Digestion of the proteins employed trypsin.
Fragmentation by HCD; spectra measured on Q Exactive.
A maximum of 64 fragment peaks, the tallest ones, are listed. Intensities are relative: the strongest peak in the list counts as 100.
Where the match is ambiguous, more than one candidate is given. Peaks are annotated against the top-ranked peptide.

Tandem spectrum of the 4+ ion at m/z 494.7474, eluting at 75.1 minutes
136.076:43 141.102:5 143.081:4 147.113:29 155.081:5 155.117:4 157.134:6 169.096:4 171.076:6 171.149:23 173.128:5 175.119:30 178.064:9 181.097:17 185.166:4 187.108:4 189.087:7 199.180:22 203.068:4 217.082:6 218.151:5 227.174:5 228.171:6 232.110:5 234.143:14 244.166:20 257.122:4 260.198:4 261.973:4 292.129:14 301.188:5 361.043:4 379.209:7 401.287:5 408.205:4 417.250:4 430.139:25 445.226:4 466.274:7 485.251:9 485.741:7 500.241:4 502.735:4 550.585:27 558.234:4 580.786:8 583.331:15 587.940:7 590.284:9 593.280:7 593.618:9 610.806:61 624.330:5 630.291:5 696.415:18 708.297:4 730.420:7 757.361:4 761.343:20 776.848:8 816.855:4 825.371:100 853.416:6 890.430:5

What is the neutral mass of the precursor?
1974.960 Da = 4 × (m/z − 1.00728).

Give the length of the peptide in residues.
17 amino acid residues.

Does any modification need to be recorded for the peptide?
Yes, it is modified: carbamidomethylation on C6.

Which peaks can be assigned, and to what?
147.113 y1 +K, 244.166 y2 +P, 301.188 y3 +G, 776.848 y13 2+, 825.371 y14 2+ +P, 550.585 y14 3+, 593.280 y15 3+ +K, 853.416 b8, 610.806 b11 2+ +NRP, 816.855 y14-NH3 2+, 155.117 b3-H2O 2+, 171.149 a2, 155.081 int(PG), 228.171 int(VK), 430.139 int(PGC[+57.0215]D), 757.361 int(PNRPEY), 136.076 imm. Y, 593.618 y15 3+ iso1

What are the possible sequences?
VVKPGC[+57.0215]DPNRPEYYGPK
Confidence: very high